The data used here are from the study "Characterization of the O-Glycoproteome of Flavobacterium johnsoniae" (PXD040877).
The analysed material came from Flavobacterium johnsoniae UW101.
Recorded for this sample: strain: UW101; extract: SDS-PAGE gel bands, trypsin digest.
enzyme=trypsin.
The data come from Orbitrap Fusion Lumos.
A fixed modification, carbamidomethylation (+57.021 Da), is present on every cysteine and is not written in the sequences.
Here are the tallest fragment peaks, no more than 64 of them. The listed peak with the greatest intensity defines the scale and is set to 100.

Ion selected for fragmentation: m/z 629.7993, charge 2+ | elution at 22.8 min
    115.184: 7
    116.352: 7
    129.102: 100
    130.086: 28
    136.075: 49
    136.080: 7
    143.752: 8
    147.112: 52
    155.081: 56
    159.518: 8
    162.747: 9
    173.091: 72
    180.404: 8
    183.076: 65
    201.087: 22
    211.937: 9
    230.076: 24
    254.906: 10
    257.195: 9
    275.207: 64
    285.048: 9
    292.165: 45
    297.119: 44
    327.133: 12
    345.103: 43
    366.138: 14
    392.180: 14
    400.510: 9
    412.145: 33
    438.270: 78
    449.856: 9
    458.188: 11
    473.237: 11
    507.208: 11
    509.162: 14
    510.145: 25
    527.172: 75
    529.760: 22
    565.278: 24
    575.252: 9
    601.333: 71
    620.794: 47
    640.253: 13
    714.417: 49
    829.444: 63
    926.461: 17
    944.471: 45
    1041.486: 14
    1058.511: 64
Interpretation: EANDDLYYKK, 99%
Elemental formula: C56H83N13O20
Theoretical neutral mass: 1257.5877 Da
Bond coverage: 9 of 9
Species: Flavobacterium johnsoniae
Observed mass: 1257.584 Da
Peptide ends: one end was not made by the enzyme
Stretches of unproven order: none
Assigned peaks: y1-H2O = 129.102, y1-NH3 = 130.086, imm. Y = 136.075, y1 = 147.112, a2 = 173.091, b2-H2O = 183.076, b2 = 201.087, int ND = 230.076, y2-H2O = 257.195, y2 = 275.207, int YK = 292.165, b3-H2O = 297.119, int YY = 327.133, int NDD = 345.103, int DLY = 392.180, b4-H2O = 412.145, y3 = 438.270, int NDDL = 458.188, int DDLY = 507.208, b5-H2O = 527.172, y8²⁺ = 529.760, y9²⁺ = 565.278, y4 = 601.333, precursor-H2O²⁺ = 620.794, b6-H2O = 640.253, y5 = 714.417, y6 = 829.444, y7-H2O = 926.461, y7 = 944.471, y8-NH3 = 1041.486, y8 = 1058.511